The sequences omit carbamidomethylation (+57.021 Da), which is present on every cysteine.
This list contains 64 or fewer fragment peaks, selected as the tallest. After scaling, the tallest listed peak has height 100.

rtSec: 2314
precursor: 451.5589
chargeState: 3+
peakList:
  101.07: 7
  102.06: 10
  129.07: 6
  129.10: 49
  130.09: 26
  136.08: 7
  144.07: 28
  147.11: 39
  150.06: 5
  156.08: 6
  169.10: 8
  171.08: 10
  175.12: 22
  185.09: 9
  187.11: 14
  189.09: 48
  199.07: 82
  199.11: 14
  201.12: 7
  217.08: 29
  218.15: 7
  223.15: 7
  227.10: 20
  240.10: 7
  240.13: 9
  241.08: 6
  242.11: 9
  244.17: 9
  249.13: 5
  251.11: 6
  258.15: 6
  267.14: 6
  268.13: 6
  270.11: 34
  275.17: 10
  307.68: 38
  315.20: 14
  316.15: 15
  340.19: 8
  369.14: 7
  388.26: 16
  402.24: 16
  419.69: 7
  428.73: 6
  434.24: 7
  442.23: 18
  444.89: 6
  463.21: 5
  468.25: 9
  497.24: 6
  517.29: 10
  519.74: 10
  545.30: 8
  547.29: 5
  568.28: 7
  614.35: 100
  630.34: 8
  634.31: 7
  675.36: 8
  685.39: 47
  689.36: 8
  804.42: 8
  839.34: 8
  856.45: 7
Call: QEE[-18.0106]KPEDISPAK
Reliability: 0.80
Also possible: QE[-18.0106]EKPEDISPAK (0.10)
Positional isomers that this scan does not fully resolve.
Fragment annotation (best match): 101.07 -> a1 | 102.06 -> imm(E) | 129.10 -> y1-H2O | 130.09 -> y1-NH3 | 147.11 -> y1 | 201.12 -> y2-NH3 | 218.15 -> y2 | 240.10 -> b2-H2O | 241.08 -> b2-NH3 | 249.13 -> b4++ | 315.20 -> y3 | 369.14 -> b3 | 402.24 -> y4 | 419.69 -> b7++ | 428.73 -> y8++ | 497.24 -> b4 | 519.74 -> b9++ | 568.28 -> b10++ | 630.34 -> y6 | 856.45 -> y8

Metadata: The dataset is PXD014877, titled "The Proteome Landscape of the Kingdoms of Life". The proteins were cleaved with trypsin. MS2 spectra: HCD, acquired on Q Exactive.